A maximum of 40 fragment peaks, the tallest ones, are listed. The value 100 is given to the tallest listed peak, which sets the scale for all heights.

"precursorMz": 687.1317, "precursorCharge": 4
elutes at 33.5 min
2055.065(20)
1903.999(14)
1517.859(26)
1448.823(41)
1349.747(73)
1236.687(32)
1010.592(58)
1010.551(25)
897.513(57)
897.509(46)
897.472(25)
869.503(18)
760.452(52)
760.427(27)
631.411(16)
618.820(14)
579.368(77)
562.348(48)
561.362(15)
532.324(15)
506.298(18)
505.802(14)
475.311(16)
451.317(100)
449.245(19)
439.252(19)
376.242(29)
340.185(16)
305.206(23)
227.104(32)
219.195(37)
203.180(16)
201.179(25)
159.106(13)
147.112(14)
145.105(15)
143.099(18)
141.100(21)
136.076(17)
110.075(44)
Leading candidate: [+304.2054]-AVGVEHIPELVSSSTENIQK[+304.2054]
Confidence: very high, 99%
PTMs: an iTRAQ 8-plex tag on the N-terminus and an iTRAQ 8-plex tag on K20
Calculated monoisotopic mass: 2744.5170 Da
Mass error: -7.0 ppm
Matched intensity: 57%
Backbone bonds with an ion: 10 of 19
Taxon: Arachis hypogaea
Marked peaks: 451.32 y1 | 579.37 y2 | 1349.75 b10 | 1010.59 b7 | 760.45 b5 | 562.35 y2-NH3 | 897.51 b6 | 1448.82 b11 | 1236.69 b9 | 227.10 internal PE | 1517.86 b12-H2O | 439.25 internal PELV | 631.41 b4 | 340.19 internal IPE | 475.31 b2 | 561.36 y2-H2O | 505.80 b7++

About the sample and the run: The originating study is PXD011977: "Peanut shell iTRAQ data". The sample was sourced from Arachis hypogaea. Sample details: run type: fraction series; material: shell; extract: high-pH reversed-phase peptide fraction; itraq channels: mixed treatment conditions. The proteins underwent trypsin digestion. What were the spectra measured on? TripleTOF 5600.